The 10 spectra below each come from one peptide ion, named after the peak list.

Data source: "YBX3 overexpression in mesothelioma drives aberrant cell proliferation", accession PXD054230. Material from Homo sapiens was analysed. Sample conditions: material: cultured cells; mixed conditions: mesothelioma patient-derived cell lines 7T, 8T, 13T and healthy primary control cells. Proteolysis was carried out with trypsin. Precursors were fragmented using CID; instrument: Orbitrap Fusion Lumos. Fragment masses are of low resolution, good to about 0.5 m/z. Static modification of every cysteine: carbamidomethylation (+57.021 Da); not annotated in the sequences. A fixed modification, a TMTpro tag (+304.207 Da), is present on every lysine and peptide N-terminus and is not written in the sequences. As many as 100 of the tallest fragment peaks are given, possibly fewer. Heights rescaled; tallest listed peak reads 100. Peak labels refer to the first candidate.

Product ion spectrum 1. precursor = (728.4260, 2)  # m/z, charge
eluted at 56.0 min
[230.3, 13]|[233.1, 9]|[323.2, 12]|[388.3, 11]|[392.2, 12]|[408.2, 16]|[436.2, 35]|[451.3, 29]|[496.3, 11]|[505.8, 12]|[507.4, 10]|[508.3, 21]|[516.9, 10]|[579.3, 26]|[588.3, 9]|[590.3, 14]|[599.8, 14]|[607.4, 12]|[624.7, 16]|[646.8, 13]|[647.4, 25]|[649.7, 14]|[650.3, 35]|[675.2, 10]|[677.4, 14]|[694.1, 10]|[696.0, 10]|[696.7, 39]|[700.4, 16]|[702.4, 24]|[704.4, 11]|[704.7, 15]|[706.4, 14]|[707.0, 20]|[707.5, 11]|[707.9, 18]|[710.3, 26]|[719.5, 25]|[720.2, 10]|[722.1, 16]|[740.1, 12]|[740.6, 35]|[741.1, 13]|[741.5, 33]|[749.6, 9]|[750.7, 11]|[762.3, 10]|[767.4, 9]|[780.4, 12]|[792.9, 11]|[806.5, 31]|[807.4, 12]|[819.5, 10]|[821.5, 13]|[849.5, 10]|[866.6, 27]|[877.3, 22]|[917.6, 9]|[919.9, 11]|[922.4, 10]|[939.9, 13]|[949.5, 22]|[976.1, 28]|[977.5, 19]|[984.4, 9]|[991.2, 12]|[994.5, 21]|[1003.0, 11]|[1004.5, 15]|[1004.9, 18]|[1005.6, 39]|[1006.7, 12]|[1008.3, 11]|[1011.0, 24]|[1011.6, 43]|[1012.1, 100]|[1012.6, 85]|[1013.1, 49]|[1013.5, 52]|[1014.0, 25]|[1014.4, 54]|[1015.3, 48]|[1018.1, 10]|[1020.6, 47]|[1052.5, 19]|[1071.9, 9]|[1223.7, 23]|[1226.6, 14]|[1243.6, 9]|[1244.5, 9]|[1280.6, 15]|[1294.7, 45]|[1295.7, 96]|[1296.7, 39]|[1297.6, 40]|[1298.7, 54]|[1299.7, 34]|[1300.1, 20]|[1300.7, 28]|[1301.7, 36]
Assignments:
m/z 408.2: a1
m/z 436.2: b1
m/z 451.3: y1
m/z 507.4: b2
m/z 579.3: y2
m/z 650.3: y3
m/z 677.4: b4
m/z 719.5: precursor-H2O^2
m/z 806.5: b5
m/z 807.4: b5 iso1
m/z 949.5: y6
m/z 1005.6: b7
m/z 1006.7: b7 iso1
m/z 1020.6: y7
Sequences that fit:
1) MAGLEAQK, probable, 90%
PTMs: only the fixed ones | Chemical formula: C51[13C]14H112N12[15N]4O18S | Bond coverage: 6 of 7 | Measured neutral mass: 1454.837 Da

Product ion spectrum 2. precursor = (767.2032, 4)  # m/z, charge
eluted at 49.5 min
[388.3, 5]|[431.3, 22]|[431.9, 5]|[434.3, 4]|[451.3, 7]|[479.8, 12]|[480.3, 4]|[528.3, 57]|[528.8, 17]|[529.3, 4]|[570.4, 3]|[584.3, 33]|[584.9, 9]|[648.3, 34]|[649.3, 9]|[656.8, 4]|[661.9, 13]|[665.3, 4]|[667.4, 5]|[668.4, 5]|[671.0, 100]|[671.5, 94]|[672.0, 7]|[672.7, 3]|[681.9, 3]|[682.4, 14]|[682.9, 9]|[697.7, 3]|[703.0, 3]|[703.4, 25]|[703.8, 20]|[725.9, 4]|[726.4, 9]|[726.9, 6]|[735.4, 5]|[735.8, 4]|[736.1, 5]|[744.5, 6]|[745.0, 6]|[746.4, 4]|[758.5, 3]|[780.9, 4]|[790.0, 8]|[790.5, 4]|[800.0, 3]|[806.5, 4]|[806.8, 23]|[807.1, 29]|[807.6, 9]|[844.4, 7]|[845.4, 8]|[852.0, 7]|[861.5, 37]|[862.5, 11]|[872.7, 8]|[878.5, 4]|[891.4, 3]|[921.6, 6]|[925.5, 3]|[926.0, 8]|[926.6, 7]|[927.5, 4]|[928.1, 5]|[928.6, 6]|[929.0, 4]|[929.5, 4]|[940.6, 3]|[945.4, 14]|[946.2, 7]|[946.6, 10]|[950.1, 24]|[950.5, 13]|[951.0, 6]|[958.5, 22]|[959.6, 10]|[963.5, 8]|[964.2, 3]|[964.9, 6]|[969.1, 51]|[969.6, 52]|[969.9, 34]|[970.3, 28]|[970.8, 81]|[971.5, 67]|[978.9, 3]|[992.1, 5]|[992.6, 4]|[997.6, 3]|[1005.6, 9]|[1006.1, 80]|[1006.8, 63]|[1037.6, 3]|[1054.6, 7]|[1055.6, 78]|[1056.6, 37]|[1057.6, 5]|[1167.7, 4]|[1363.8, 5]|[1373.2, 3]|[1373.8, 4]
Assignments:
m/z 431.3: y5^2
m/z 451.3: y1
m/z 479.8: y6^2
m/z 528.3: y7^2
m/z 584.3: b5^2
m/z 648.3: b3
m/z 649.3: b3 iso1
m/z 667.4: y3
m/z 671.0: b10^3
m/z 682.4: b7^2
m/z 703.4: b11^3
m/z 726.4: b8^2
m/z 744.5: y8^2
m/z 746.4: y4-H2O
m/z 790.0: b9^2
m/z 807.1: y14^3
m/z 852.0: y10^2
m/z 861.5: y5
m/z 862.5: y5 iso1
m/z 940.6: y6-H2O
m/z 950.1: y12^2
m/z 958.5: y6
m/z 959.6: y6 iso1
m/z 1006.1: b10^2
m/z 1037.6: y7-H2O
m/z 1054.6: b11^2
m/z 1055.6: y7
m/z 1056.6: y7 iso1
m/z 1167.7: b5
m/z 1363.8: b7
Sequences that fit:
1) EVDSKPVSQKPPPPSEK, secure, 99%
PTMs: only the fixed ones | Chemical formula: C113[13C]28H233N25[15N]8O40 | Bond coverage: 10 of 16 | Measured neutral mass: 3064.784 Da

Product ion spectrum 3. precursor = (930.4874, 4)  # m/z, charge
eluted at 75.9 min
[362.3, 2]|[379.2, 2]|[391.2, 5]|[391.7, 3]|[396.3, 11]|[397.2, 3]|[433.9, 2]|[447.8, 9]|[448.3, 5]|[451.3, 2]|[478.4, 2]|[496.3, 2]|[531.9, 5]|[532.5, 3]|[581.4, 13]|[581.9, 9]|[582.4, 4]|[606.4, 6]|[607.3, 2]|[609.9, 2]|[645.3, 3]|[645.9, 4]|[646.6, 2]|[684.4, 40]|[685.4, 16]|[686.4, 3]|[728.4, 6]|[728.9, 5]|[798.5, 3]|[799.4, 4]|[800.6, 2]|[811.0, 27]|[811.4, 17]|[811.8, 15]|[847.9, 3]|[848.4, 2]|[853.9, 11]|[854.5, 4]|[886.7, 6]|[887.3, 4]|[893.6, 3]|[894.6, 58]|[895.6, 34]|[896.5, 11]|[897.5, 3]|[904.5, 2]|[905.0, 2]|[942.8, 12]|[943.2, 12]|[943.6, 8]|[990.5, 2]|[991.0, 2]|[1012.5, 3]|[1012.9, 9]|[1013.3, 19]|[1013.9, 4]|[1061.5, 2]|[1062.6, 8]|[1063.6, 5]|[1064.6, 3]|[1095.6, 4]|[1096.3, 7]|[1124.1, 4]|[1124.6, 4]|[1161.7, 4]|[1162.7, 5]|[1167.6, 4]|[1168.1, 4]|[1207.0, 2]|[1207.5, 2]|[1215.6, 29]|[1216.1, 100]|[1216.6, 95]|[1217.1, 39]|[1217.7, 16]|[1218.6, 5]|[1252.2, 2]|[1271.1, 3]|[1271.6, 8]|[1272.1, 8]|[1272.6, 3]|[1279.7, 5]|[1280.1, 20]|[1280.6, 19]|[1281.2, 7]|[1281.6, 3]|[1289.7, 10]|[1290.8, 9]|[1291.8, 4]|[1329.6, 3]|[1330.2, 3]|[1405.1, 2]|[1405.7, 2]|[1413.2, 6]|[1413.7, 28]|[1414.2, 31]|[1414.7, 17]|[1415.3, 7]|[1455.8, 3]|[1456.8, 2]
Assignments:
m/z 362.3: b1
m/z 447.8: b6^2
m/z 581.4: b9^2
m/z 684.4: b4
m/z 811.0: y19^3
m/z 848.4: y4
m/z 894.6: b6
m/z 895.6: b6 iso1
m/z 942.8: y23^3
m/z 1012.9: y25^3
m/z 1062.6: b8
m/z 1063.6: b8 iso1
m/z 1161.7: b9
m/z 1216.1: y19^2
m/z 1279.7: y20^2
m/z 1289.7: b10
m/z 1290.8: b10 iso1
m/z 1413.7: y23^2
m/z 1455.8: b12-H2O
m/z 1456.8: b12-H2O iso1
Sequences that fit:
1) GPPQPLPAVQPSGPINMEETRPEGSYFSK, probable, 90%
PTMs: only the fixed ones | Chemical formula: C154[13C]14H262N38[15N]4O50S | Bond coverage: 7 of 28 | Measured neutral mass: 3717.920 Da

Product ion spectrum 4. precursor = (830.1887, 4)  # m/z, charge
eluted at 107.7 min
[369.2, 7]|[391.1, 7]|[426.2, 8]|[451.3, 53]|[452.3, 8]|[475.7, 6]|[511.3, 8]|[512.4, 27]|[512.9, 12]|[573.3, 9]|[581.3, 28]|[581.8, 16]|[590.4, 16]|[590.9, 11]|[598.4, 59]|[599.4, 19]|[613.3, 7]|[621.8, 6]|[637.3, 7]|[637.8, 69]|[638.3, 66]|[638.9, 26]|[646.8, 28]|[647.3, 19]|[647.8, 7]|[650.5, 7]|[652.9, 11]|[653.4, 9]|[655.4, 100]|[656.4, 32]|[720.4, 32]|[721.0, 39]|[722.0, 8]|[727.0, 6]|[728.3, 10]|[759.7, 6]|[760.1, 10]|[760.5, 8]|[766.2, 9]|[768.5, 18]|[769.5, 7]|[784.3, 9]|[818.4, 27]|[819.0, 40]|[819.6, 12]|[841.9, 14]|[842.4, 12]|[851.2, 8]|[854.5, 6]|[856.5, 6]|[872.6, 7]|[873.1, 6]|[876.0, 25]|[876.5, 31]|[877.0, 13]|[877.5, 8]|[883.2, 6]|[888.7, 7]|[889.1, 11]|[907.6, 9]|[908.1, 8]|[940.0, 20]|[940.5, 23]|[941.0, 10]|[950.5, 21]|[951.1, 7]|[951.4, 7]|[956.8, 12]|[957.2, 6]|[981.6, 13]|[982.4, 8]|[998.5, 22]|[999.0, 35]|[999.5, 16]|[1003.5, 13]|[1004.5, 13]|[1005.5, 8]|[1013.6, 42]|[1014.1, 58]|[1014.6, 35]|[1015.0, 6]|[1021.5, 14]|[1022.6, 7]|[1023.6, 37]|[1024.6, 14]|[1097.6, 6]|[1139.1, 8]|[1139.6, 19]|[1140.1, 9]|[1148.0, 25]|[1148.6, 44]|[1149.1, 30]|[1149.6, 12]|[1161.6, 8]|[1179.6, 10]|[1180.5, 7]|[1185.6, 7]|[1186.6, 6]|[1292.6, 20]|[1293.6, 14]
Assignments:
m/z 451.3: y1
m/z 452.3: y1 iso1
m/z 512.4: y7^2
m/z 598.4: y2
m/z 599.4: y2 iso1
m/z 637.3: y3-H2O
m/z 652.9: y10^2
m/z 655.4: y3
m/z 656.4: y3 iso1
m/z 768.5: y4
m/z 769.5: y4 iso1
m/z 818.4: y13^2
m/z 841.9: b12^2
m/z 876.0: y14^2
m/z 940.5: y15^2
m/z 950.5: b5
m/z 1003.5: b6-H2O
m/z 1013.6: y16^2
m/z 1021.5: b6
m/z 1022.6: b6 iso1
m/z 1023.6: y7
m/z 1024.6: y7 iso1
m/z 1139.1: b18-H2O^2
m/z 1148.6: b18^2
m/z 1149.1: y19^2
m/z 1161.6: b8-H2O
m/z 1179.6: b8
m/z 1180.5: b8 iso1
m/z 1292.6: b9
m/z 1293.6: b9 iso1
Sequences that fit:
1) NECLEAGTLFQDPSFPAIPSALGFK, secure, 99%
PTMs: only the fixed ones | Chemical formula: C139[13C]14H235N31[15N]4O44S | Bond coverage: 13 of 24 | Measured neutral mass: 3316.726 Da

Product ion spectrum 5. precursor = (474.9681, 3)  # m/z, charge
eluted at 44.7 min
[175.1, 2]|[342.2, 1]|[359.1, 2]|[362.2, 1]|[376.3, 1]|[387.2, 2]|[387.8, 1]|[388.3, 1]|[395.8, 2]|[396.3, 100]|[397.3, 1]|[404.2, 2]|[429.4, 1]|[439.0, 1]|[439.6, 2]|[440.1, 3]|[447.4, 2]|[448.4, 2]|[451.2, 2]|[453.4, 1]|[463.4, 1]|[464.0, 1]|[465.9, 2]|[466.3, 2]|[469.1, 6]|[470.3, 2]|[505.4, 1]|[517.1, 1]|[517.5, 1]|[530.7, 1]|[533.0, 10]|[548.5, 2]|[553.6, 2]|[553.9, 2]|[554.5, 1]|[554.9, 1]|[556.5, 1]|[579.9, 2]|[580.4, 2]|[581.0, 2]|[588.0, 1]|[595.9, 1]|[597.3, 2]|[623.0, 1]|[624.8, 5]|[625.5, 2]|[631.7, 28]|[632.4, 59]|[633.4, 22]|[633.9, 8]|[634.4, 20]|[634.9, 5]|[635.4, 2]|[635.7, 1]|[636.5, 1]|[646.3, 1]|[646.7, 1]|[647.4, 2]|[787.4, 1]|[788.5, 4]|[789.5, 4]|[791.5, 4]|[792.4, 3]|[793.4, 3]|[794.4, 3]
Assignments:
m/z 396.3: y4^2
m/z 533.0: b4^2
m/z 632.4: b3
m/z 633.4: b3 iso1
m/z 791.5: y4
Sequences that fit:
1) VLDKPSR, secure, 98%
PTMs: only the fixed ones | Chemical formula: C51[13C]14H113N13[15N]4O17 | Bond coverage: 2 of 6 | Measured neutral mass: 1421.882 Da

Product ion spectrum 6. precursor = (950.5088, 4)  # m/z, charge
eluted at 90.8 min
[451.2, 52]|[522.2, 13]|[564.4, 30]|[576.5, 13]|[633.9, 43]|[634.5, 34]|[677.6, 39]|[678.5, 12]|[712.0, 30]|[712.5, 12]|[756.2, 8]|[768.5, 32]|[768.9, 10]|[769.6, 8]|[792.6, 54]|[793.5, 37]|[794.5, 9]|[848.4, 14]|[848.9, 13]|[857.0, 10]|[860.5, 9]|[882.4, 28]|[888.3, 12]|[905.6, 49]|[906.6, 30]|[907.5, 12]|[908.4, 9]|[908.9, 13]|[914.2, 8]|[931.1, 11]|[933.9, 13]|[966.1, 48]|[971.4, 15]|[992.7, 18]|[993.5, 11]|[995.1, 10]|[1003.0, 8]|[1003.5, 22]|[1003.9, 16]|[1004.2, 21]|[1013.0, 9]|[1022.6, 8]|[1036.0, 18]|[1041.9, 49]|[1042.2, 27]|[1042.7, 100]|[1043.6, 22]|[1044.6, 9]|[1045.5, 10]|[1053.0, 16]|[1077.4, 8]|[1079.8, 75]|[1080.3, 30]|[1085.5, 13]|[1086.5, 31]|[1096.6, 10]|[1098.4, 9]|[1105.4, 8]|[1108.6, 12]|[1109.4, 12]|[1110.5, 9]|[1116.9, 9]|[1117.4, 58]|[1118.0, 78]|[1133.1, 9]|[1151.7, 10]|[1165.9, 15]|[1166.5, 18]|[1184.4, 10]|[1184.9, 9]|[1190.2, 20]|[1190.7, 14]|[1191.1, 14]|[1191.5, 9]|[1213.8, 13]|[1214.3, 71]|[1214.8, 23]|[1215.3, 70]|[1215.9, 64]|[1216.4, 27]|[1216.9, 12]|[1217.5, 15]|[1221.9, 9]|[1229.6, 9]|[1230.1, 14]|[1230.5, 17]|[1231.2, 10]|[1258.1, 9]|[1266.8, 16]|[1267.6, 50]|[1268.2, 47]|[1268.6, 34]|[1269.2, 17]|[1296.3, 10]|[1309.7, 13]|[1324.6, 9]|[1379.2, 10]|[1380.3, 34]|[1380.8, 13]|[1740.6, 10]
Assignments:
m/z 451.2: y1
m/z 564.4: y2
m/z 576.5: b5^2
m/z 633.9: b6^2
m/z 677.6: y3
m/z 678.5: y3 iso1
m/z 712.0: b8^2
m/z 768.5: b9^2
m/z 792.6: y4
m/z 905.6: y5
m/z 906.6: y5 iso1
m/z 992.7: b12^2
m/z 1041.9: b21^3
m/z 1042.7: y6
m/z 1043.6: y6 iso1
m/z 1085.5: b14^2
m/z 1108.6: y22^3
m/z 1151.7: b5
m/z 1165.9: b15^2
m/z 1229.6: b16^2 or y17-H2O^2
m/z 1266.8: b6
m/z 1267.6: y18^2
m/z 1324.6: y19^2
m/z 1379.2: b18^2
Sequences that fit:
1) TALKEDGVLCCQGECQWLHLDLIK, secure, 99%
PTMs: only the fixed ones | Chemical formula: C148[13C]21H275N37[15N]6O48S3 | Bond coverage: 14 of 23 | Measured neutral mass: 3798.006 Da

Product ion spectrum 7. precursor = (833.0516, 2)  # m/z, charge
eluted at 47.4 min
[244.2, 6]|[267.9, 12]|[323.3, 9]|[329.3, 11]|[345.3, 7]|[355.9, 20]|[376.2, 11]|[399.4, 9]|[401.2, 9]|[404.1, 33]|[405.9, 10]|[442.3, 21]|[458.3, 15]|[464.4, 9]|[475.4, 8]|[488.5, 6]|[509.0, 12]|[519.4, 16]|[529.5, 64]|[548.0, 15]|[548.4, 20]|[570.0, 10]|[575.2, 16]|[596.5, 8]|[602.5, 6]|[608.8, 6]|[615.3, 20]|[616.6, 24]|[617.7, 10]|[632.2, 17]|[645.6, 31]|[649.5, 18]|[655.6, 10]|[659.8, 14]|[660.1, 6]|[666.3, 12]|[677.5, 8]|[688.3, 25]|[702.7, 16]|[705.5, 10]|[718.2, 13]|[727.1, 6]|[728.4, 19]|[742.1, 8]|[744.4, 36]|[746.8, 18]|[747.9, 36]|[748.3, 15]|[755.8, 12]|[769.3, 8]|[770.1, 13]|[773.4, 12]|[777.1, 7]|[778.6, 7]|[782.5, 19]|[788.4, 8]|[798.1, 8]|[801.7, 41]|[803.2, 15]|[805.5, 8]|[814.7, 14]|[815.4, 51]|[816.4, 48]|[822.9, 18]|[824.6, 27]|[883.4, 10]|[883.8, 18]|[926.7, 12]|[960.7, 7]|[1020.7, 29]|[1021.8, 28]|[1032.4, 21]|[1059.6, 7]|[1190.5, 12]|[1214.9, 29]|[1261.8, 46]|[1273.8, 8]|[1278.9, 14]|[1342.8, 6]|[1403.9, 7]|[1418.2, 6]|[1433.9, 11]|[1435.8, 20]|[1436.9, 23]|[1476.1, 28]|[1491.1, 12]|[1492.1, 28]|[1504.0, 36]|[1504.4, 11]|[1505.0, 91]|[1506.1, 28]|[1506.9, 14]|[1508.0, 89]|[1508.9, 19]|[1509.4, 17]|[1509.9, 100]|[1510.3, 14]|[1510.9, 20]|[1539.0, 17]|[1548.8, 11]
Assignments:
m/z 376.2: a1
m/z 404.1: b1
m/z 475.4: b2
m/z 645.6: b4
m/z 782.5: b5
m/z 883.8: y2
m/z 1020.7: y3
m/z 1214.9: b6
m/z 1261.8: y6
Sequences that fit:
1) VAGIHKK, probable, 85%
PTMs: only the fixed ones | Chemical formula: C58[13C]21H136N14[15N]6O17 | Bond coverage: 5 of 6 | Measured neutral mass: 1664.089 Da

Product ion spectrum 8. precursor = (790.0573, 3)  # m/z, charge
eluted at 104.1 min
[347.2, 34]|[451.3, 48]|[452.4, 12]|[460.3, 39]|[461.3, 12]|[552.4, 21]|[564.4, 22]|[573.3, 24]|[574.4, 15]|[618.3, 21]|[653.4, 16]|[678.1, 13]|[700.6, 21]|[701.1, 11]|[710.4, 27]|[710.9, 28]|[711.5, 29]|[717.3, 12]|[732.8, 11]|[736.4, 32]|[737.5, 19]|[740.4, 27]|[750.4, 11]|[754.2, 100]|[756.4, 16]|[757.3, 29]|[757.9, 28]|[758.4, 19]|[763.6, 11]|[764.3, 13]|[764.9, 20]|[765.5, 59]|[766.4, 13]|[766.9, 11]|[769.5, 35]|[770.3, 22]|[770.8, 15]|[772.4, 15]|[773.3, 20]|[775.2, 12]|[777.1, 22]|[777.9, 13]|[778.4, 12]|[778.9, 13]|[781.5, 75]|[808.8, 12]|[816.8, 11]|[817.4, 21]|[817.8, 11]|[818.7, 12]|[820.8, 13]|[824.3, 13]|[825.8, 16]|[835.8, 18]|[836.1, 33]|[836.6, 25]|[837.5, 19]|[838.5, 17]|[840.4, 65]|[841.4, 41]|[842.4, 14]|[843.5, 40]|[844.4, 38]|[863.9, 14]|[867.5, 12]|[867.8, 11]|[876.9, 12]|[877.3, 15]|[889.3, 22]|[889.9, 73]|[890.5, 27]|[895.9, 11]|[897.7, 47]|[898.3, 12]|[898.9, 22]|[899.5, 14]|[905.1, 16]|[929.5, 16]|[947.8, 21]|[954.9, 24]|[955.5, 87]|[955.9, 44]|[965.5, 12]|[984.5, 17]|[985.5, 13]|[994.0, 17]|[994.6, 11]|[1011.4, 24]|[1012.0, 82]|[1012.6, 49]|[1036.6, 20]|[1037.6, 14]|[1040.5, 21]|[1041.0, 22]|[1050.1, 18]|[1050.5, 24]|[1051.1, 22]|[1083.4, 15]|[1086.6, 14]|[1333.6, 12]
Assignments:
m/z 347.2: y3
m/z 460.3: y4
m/z 461.3: y4 iso1
m/z 564.4: b2
m/z 573.3: y5
m/z 711.5: b3
m/z 736.4: y6
m/z 737.5: y6 iso1
m/z 764.9: y13^2
m/z 837.5: y7
m/z 840.4: b4
m/z 841.4: b4 iso1
m/z 955.5: b13^2
m/z 984.5: y8
m/z 985.5: y8 iso1
m/z 1012.0: b14^2
m/z 1036.6: b6
m/z 1037.6: b6 iso1
Sequences that fit:
1) QMFEPVSCTFTYLLGDR, probable, 90%
PTMs: only the fixed ones | Chemical formula: C100[13C]7H163N23[15N]2O31S2 | Bond coverage: 10 of 16 | Measured neutral mass: 2367.150 Da

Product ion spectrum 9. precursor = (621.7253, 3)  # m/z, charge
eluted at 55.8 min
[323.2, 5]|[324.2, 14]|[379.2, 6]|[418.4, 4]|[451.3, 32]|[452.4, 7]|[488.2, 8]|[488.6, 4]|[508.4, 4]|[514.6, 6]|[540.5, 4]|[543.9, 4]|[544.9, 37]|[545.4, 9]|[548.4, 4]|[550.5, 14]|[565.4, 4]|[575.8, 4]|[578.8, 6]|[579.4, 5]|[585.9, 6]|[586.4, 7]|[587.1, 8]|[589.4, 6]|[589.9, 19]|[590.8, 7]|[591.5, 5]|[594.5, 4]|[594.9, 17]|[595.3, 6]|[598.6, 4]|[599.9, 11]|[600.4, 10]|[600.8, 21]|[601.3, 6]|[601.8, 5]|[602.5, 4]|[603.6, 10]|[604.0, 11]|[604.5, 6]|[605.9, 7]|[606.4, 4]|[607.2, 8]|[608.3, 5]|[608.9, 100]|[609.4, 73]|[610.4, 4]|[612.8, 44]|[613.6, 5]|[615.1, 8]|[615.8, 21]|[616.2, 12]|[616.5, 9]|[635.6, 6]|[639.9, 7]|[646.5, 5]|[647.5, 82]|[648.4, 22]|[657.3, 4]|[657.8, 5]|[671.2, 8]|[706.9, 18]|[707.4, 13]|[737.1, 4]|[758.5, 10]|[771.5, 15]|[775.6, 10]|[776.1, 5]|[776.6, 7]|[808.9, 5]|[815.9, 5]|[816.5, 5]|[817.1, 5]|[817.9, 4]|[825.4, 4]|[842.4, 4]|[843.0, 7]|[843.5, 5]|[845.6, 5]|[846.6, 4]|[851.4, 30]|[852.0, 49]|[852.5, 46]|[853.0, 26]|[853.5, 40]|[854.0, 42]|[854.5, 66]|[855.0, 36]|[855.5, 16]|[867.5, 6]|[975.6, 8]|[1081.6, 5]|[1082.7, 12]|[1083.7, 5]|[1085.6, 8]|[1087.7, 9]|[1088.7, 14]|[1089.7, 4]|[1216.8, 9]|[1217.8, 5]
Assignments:
m/z 324.2: y3^2
m/z 451.3: y1
m/z 452.4: y1 iso1
m/z 488.2: b7^2
m/z 544.9: b8^2
m/z 550.5: y2
m/z 589.4: a3
m/z 599.9: b9-H2O^2
m/z 608.9: b9^2
m/z 615.1: y9-H2O^2
m/z 647.5: y3
m/z 648.4: y3 iso1
m/z 706.9: b11^2
m/z 758.5: y4-NH3
m/z 771.5: b5-H2O
m/z 775.6: y4
m/z 975.6: b7
m/z 1088.7: b8
m/z 1089.7: b8 iso1
m/z 1216.8: b9
m/z 1217.8: b9 iso1
Sequences that fit:
1) RVGTASVLQPVK, probable, 90%
PTMs: only the fixed ones | Chemical formula: C71[13C]14H149N19[15N]4O22 | Bond coverage: 5 of 11 | Measured neutral mass: 1862.154 Da

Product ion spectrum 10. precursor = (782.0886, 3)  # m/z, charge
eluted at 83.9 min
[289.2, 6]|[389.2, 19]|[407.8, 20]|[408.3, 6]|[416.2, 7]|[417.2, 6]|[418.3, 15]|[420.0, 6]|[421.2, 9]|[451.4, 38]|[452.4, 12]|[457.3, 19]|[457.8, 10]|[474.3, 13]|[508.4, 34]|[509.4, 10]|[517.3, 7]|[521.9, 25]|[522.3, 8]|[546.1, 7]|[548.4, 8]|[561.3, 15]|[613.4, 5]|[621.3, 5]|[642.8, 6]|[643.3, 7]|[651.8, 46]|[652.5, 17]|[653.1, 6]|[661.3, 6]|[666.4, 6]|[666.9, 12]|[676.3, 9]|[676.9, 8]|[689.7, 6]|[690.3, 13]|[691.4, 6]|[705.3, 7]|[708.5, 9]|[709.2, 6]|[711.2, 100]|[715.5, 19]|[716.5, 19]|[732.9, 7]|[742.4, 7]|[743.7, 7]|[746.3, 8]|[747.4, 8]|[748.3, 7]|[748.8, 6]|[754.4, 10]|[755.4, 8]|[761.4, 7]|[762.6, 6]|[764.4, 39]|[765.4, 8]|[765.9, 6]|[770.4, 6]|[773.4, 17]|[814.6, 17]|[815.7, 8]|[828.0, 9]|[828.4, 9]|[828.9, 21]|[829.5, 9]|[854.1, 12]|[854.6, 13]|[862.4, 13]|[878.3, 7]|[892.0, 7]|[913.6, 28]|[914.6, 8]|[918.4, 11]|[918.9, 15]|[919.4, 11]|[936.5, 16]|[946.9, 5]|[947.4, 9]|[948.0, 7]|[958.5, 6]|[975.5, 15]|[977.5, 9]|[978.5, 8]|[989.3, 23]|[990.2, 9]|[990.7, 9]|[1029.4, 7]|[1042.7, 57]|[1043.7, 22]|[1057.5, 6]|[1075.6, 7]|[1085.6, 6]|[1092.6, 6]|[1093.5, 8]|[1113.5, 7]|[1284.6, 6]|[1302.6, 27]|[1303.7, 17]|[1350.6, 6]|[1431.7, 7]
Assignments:
m/z 418.3: b1
m/z 457.3: y4-NH3 or b6^2
m/z 474.3: y4
m/z 561.3: y5
m/z 651.8: y12^2
m/z 690.3: y6
m/z 691.4: y6 iso1
m/z 715.5: b4
m/z 765.9: y14^2
m/z 814.6: b5
m/z 828.0: b13^2
m/z 913.6: b6
m/z 914.6: b6 iso1
m/z 918.4: y8
m/z 936.5: b15^2
m/z 958.5: y9-NH3
m/z 975.5: y9
m/z 1042.7: b7
m/z 1043.7: b7 iso1
m/z 1085.6: b18^2
m/z 1284.6: y12-H2O
m/z 1302.6: y12
m/z 1303.7: y12 iso1
m/z 1431.7: y13
Sequences that fit:
1) LPSIVVEPTEGEVESGELR, secure, 99%
PTMs: only the fixed ones | Chemical formula: C96[13C]7H171N23[15N]2O36 | Bond coverage: 11 of 18 | Measured neutral mass: 2343.244 Da